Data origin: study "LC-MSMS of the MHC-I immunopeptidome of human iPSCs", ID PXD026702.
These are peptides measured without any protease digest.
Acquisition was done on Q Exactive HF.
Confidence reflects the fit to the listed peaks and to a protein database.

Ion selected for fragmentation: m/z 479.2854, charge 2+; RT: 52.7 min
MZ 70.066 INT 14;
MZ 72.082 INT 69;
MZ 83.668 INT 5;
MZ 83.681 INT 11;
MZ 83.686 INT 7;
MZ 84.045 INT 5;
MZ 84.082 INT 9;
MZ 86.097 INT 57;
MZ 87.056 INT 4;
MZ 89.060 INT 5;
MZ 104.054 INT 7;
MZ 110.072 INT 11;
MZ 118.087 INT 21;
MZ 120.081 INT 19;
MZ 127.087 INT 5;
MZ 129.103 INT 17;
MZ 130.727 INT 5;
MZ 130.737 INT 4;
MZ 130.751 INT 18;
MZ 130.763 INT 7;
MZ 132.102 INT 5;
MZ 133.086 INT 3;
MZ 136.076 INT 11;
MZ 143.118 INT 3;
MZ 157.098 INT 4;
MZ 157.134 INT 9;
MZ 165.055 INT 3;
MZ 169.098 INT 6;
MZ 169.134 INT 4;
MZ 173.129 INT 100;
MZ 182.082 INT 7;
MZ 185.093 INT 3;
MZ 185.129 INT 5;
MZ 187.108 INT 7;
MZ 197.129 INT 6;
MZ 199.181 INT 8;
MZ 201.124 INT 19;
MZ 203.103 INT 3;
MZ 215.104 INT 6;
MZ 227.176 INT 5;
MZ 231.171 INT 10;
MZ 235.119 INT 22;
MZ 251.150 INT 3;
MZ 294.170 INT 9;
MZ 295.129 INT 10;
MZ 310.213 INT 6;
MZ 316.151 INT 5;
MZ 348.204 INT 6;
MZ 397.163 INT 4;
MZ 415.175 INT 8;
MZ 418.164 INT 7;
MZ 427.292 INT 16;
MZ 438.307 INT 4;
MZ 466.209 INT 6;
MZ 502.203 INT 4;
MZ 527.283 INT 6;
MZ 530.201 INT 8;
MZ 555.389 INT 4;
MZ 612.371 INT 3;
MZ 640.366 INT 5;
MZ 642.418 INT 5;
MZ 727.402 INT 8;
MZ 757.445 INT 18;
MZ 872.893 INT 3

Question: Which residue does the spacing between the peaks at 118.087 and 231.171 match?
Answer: Observed difference: 113.084. Matching residue: leucine or isoleucine (L/I). Residue mass: 113.084.

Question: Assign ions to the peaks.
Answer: y1 +V = 118.087, y2 +L = 231.171, y4 +PV = 427.292, y5 +K = 555.389, y6 +S = 642.418, y7 +D = 757.445, b2 +SL = 201.124, b3 +D = 316.151, b7 = 727.402, a2 = 173.129, PV-CO internal = 169.134, PV internal = 197.129, PVL internal = 310.213, KPVL internal = 438.307, immonium P = 70.066, immonium V = 72.082, immonium K-NH3 = 84.082, immonium L/I = 86.097

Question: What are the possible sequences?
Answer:
1) SLDSKPVLV (0.99)

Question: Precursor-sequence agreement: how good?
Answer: Calculation gives m/z 479.2844, hence an error of +2.1 ppm.